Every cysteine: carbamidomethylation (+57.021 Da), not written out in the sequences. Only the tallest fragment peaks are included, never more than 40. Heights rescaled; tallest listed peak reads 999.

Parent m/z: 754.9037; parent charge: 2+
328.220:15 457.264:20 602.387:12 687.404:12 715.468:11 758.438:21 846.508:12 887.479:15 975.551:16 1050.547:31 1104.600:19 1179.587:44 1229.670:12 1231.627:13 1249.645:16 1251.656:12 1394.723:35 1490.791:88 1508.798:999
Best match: EKFEEMIK(hib)QIK (confidence 20%) or EKFEEMIKQIK(hib) (confidence 15%)
The fragments leave the site open.
Identified fragments (first sequence): 602.387 = y4; 715.468 = y5; 846.508 = y6; 975.551 = y7; 1104.600 = y8; 1251.656 = y9; 1508.798 = precursor

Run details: Sample source (organism): Mus musculus. Recorded for this sample: material: kidney. Proteolysis was carried out with trypsin. MS used: timsTOF Pro. Where isotope peaks gave a fragment's charge, it was converted to its singly charged m/z.